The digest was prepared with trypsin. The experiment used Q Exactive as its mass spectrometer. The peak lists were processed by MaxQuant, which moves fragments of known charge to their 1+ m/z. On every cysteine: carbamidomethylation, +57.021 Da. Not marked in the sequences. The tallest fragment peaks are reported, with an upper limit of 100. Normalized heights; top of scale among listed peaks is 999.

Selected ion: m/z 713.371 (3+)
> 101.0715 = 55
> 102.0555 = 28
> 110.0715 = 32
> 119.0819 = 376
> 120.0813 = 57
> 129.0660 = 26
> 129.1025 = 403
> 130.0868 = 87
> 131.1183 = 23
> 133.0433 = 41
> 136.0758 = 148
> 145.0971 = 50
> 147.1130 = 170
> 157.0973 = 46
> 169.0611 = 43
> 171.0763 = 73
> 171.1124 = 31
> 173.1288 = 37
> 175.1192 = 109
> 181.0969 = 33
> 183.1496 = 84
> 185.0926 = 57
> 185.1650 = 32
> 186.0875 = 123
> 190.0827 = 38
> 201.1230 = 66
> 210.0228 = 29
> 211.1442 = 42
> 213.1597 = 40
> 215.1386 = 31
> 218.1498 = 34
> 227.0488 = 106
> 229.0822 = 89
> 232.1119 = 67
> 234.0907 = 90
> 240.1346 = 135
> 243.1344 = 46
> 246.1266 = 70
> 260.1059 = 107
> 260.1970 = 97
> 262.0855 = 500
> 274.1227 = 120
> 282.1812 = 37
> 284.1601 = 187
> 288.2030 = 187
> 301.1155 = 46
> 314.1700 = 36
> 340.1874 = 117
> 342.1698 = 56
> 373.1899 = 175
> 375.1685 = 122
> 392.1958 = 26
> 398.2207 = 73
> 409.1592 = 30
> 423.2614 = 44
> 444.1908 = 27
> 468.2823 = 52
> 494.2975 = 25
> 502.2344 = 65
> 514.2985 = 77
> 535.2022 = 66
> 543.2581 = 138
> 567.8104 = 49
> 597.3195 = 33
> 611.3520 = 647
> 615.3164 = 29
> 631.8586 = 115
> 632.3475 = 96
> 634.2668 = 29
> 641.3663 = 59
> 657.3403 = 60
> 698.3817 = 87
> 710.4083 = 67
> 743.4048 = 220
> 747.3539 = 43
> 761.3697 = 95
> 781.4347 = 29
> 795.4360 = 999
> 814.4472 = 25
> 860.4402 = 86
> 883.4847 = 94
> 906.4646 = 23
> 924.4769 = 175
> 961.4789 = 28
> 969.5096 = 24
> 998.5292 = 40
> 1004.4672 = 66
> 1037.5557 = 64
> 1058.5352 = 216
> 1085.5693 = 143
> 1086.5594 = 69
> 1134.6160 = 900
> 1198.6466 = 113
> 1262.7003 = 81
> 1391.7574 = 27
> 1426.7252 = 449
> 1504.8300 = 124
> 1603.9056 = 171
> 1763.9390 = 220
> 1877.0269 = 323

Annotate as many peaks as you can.
175.12 [y1+ +R]; 288.20 [y2+ +I]; 514.30 [y4+ +PE]; 611.35 [y5+ +P]; 698.38 [y6+ +S]; 795.44 [y7+ +P]; 398.22 [y7++]; 924.48 [y8+ +E]; 1037.56 [y9+ +I]; 1134.62 [y10+ +P]; 567.81 [y10++]; 1262.70 [y11+ +K]; 631.86 [y11++]; 1391.76 [y12+ +E]; 1504.83 [y13+ +L]; 1603.91 [y14+ +V]; 1763.94 [y15+ +C]; 1877.03 [y16+ +L]; 262.09 [b2+ +TC]; 375.17 [b3+ +L]; 535.20 [b4+ +C]; 634.27 [b5+ +V]; 747.35 [b6+ +L]; 906.46 [y8-H2O+]; 234.09 [a2+]; 157.10 [internal PS-CO]; 183.15 [internal PI-CO]; 185.09 [internal PS]; 185.17 [internal VL-CO]; 211.14 [internal PI]; 213.16 [internal VL]; 215.14 [internal LE-CO]; 232.11 [internal CV-CO]; 243.13 [internal LE]; 246.13 [internal CL-CO]; 260.11 [internal CV]; 274.12 [internal CL]; 340.19 [internal PIE]; 373.19 [internal LCV]; 468.28 [internal LEKP]; 502.23 [internal CVLE]; 102.06 [E immonium]; 133.04 [C(cam) immonium]

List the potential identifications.
TCLCVLEKPIEPSPPEIR
Certainty: 0.99
Not ruled out: -

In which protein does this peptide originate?
Uncharacterized protein (Tb11.01.8770, Q380Y7), residues 624 to 641.